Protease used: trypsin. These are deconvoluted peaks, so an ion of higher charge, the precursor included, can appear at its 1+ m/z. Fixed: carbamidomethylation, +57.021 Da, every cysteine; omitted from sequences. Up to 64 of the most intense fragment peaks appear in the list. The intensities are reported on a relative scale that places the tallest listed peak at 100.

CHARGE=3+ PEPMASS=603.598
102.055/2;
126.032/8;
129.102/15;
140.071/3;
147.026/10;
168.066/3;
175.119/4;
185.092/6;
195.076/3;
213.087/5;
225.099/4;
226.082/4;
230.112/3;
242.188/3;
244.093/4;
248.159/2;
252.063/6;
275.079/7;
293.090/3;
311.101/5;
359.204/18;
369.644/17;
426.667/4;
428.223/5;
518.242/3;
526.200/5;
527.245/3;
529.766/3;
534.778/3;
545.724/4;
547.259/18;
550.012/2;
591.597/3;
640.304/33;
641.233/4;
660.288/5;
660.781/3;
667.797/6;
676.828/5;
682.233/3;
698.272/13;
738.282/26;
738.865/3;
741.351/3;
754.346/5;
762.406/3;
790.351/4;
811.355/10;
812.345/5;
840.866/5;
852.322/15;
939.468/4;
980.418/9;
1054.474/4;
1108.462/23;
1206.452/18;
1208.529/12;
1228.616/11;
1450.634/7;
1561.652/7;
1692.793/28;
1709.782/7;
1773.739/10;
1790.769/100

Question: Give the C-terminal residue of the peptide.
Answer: That is arginine (R).

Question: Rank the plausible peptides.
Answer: QTENQDLKNPDS[+79.9663]PSR - 0.98

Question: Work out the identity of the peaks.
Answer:
| m/z | ion |
|---|---|
| 102.055 | imm. E |
| 175.119 | y1 |
| 185.092 | internal-PS |
| 213.087 | b2-NH3 |
| 226.082 | internal-EN-H2O |
| 230.112 | b2 |
| 242.188 | internal-LK |
| 244.093 | internal-EN |
| 359.204 | y3 |
| 369.644 | y6^2 |
| 426.667 | y7^2 |
| 428.223 | y4-H3PO4 |
| 526.200 | y4 |
| 527.245 | b9-H2O^2 |
| 547.259 | y9^2 |
| 640.304 | y6-H3PO4 |
| 641.233 | y5 |
| 660.288 | y11-NH3^2 |
| 676.828 | y12-H3PO4^2 |
| 698.272 | b6-H2O |
| 738.282 | y6 |
| 741.351 | y13-H3PO4^2 |
| 754.346 | y7-H3PO4 |
| 811.355 | b7-H2O |
| 812.345 | b7-NH3 |
| 840.866 | y14^2 |
| 852.322 | y7 |
| 980.418 | y8 |
| 1054.474 | b9-NH3 |
| 1208.529 | y10 |
| 1450.634 | y12 |
| 1561.652 | y13-H2O |

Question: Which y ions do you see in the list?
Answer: y1, y3, y4, y5, y6, y7, y8, y9, y10, y12 and y14.

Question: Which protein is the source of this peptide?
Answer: Fibronectin type-III domain-containing protein (A0A913XRQ8), residues 1035 to 1049.

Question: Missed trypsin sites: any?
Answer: No cut occurred after K8, so the count is 1.

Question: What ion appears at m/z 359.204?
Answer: That's y3 at m/z 359.204, in other words the last 3 residues (PSR), charge 1+.